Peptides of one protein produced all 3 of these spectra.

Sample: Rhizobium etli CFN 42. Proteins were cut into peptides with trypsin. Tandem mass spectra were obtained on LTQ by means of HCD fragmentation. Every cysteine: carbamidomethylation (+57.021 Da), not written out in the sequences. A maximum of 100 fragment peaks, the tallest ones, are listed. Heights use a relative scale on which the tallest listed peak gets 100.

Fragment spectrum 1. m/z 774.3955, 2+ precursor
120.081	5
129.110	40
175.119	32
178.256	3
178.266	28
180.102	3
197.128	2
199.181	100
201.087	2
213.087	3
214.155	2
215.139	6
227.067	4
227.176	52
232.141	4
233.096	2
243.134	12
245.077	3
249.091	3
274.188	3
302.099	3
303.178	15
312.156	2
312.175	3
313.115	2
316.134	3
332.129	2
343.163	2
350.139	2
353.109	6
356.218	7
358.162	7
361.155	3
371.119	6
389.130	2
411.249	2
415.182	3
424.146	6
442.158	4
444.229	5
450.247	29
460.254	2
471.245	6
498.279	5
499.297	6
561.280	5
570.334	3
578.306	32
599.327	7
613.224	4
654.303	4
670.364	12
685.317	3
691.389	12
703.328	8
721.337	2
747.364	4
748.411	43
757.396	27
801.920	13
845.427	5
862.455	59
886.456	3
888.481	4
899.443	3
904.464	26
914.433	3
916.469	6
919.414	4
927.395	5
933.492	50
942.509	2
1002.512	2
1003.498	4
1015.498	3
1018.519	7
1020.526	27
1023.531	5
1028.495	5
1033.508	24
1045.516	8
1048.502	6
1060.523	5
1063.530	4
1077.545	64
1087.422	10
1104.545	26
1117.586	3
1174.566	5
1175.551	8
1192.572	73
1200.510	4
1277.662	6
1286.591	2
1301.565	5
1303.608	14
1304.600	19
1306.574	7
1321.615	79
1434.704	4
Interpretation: LLEDGSANGLQFQR
Match confidence: 99%
Other candidates: none in contention
Peak assignments:
- imm. F, 120.08
- y_1, 175.12
- a_2, 199.18
- internal LE-CO, 215.14
- internal ED-H2O, 227.07
- b_2, 227.18
- internal LE, 243.13
- internal ED, 245.08
- internal EDG, 302.10
- y_2, 303.18
- b_3, 356.22
- internal LED, 358.16
- internal EDGS, 389.13
- internal LEDG, 415.18
- y_3, 450.25
- b_4, 471.25
- y_4-NH3, 561.28
- y_4, 578.31
- y_5, 691.39
- y_6, 748.41
- y_7-NH3, 845.43
- y_7, 862.46
- y_8-NH3, 916.47
- y_8, 933.49
- y_9-H2O, 1002.51
- y_9-NH3, 1003.50
- y_9, 1020.53
- y_10-NH3, 1060.52
- y_10, 1077.55
- y_11-H2O, 1174.57
- y_11-NH3, 1175.55
- y_11, 1192.57
- y_12-H2O, 1303.61
- y_12-NH3, 1304.60
- y_12, 1321.62
- y_13, 1434.70

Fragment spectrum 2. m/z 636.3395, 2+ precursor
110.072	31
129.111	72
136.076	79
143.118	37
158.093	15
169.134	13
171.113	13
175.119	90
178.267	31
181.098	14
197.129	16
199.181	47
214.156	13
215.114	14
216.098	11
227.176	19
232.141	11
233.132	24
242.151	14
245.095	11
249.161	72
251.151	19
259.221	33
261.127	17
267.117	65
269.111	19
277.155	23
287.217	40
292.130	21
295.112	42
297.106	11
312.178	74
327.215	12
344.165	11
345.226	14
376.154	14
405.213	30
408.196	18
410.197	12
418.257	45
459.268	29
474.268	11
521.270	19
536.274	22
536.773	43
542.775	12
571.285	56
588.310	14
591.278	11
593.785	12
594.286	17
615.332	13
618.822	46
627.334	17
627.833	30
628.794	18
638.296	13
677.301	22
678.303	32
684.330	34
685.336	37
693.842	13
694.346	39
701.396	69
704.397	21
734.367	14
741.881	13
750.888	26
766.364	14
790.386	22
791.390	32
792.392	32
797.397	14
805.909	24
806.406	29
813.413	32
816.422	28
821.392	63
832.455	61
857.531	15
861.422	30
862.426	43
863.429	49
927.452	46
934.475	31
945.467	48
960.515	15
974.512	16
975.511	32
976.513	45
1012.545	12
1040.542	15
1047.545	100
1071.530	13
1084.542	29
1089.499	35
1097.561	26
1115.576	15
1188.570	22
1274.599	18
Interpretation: GIREDLENIGR
Match confidence: 99%
Other candidates: none in contention
Peak assignments:
- a_2, 143.12
- y_1-NH3, 158.09
- b_2, 171.11
- y_1, 175.12
- y_2-NH3, 215.11
- y_2, 232.14
- b_3, 327.22
- y_3, 345.23
- y_4, 459.27
- y_9-NH3^2, 542.78
- b_5, 571.29
- y_5, 588.31
- parent-H2O^2, 627.33
- parent-NH3^2, 627.83
- y_6, 701.40
- b_7, 813.41
- y_7, 816.42
- b_8, 927.45
- y_8, 945.47
- a_9, 1012.55
- b_9, 1040.54
- y_9-NH3, 1084.54
- b_10, 1097.56

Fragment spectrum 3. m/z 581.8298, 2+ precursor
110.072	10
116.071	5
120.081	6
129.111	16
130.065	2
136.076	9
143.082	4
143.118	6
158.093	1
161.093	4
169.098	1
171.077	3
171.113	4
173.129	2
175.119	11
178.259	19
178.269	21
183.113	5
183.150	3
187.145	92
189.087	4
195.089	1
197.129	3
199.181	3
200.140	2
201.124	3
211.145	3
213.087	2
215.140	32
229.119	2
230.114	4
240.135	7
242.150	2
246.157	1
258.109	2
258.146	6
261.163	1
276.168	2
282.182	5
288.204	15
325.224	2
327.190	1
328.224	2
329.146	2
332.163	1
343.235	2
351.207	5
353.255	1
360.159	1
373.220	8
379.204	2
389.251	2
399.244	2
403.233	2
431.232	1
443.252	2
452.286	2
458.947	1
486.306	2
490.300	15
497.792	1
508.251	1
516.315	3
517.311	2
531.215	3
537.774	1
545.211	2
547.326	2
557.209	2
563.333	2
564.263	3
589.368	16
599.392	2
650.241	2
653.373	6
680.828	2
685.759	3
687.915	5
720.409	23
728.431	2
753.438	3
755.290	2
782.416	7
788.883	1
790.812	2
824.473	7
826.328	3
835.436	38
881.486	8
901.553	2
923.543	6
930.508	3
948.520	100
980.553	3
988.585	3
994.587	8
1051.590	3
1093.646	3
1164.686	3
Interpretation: TILDMVTLTR
Match confidence: 99%
Other candidates: none in contention
Peak assignments:
- y_1-NH3, 158.09
- internal VT-CO, 173.13
- y_1, 175.12
- internal VT-H2O, 183.11
- a_2, 187.15
- b_2-H2O, 197.13
- internal VT, 201.12
- b_2, 215.14
- internal LD, 229.12
- y_2, 276.17
- b_3, 328.22
- internal MVT, 332.16
- internal LDM, 360.16
- y_3, 389.25
- b_4, 443.25
- y_4, 490.30
- y_5, 589.37
- y_6, 720.41
- y_7, 835.44
- y_8-H2O, 930.51
- y_8, 948.52
Another precursor seems to contribute: LGSLPLAVAVAVHQTIR (3+), giving b_2 171.11, b_3 258.15, y_2 288.20, y_4 517.31, y_6 753.44, y_7 824.47, y_8 923.54, y_9 994.59, y_10 1093.65, y_11 1164.69

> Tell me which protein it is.
Acyl-CoA dehydrogenase protein (aidB, Q2K9P4).

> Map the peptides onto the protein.
GIREDLENIGR (42-52), LLEDGSANGLQFQR (250-263), TILDMVTLTR (297-306).

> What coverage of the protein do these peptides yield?
Residue count: 35 covered of 552 total (6%).